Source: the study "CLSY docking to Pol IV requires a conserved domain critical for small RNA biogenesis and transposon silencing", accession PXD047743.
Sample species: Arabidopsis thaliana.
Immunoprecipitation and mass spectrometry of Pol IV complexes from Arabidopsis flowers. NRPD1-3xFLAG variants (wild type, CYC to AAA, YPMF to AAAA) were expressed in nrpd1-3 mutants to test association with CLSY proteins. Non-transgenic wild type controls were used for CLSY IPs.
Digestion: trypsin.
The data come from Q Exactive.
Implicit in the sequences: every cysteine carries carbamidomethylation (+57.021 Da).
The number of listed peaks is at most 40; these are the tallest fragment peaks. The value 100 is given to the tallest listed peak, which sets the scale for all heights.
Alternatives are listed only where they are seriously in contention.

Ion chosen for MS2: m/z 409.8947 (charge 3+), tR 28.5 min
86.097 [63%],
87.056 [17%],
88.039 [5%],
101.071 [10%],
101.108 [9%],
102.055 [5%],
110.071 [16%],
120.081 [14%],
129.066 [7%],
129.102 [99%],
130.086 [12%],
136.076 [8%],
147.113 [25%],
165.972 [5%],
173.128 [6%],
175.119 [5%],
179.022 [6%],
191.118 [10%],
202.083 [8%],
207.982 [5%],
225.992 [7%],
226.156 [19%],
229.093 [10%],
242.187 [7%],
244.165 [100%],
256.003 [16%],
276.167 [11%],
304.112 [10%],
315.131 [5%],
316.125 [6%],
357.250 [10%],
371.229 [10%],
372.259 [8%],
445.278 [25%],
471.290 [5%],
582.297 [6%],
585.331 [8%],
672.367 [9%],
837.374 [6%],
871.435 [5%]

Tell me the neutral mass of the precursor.
Result 1226.662 Da; calc: (m/z − 1.00728) × 3.

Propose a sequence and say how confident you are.
KLEGQSNNIPK (0.99)

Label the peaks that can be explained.
y2 = 244.165, y1-H2O = 129.102, imm(L/I) = 86.097, y1 = 147.113, y2-H2O = 226.156, imm(N) = 87.056, y1-NH3 = 130.086, imm(Q) = 101.071, b3 = 371.229, NN internal = 229.093, y3 = 357.250, a1 = 101.108, y6 = 672.367, y5 = 585.331, SN internal = 202.083, b2 = 242.187, SNN internal = 316.125, EGQ internal = 315.131, y4 = 471.290, b8 = 871.435, imm(E) = 102.055

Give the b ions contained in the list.
b2, b3 and b8.

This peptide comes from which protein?
Peroxisomal membrane protein PEX14 (PEX14, Q9FXT6), residues 265 to 275; the same sequence is also encoded elsewhere (other genes: 2).